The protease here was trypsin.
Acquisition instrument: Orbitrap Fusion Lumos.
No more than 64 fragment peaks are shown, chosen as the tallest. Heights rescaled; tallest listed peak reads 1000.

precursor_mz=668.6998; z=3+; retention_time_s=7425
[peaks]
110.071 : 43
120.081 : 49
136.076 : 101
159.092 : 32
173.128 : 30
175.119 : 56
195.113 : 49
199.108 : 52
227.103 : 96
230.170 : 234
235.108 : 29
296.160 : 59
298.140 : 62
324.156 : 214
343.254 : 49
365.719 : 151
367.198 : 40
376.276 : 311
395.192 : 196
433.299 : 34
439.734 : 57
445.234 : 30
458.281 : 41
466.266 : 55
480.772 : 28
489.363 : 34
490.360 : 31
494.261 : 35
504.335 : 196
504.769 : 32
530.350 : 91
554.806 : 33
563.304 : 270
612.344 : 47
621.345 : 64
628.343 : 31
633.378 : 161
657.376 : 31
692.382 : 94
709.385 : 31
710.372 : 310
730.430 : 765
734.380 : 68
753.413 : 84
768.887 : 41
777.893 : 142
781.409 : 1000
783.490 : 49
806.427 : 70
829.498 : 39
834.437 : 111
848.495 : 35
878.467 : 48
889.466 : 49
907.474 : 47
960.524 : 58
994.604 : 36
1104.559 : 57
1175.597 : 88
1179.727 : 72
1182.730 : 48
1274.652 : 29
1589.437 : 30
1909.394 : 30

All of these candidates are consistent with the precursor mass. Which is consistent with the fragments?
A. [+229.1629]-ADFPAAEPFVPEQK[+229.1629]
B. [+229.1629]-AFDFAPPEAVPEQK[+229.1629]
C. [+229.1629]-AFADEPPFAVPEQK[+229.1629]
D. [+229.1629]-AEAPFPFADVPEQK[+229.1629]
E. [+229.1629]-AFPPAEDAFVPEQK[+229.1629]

B, [+229.1629]-AFDFAPPEAVPEQK[+229.1629]. For the b and y ions, the match counts are 9 for A, 14 for B, 9 for C, 8 for D and 8 for E.

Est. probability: 0.99
Explained peaks: Imm-F at 120.081 | int. PP at 195.113 | int. PE-CO at 199.108 | int. PE at 227.103 | intact tag at 230.170 | int. PEA at 298.140 | int. PPE at 324.156 | y4++ at 365.719 | y1+ at 376.276 | int. APPE at 395.192 | int. PPEAV at 494.261 | y2+ at 504.335 | b3+ at 563.304 | y9++ at 612.344 | y3+ at 633.378 | b4+ at 710.372 | y4+ at 730.430 | a5+ at 753.413 | b5+ at 781.409 | y5+ at 829.498 | b6+ at 878.467 | b8+ at 1104.559 | b9+ at 1175.597 | b10+ at 1274.652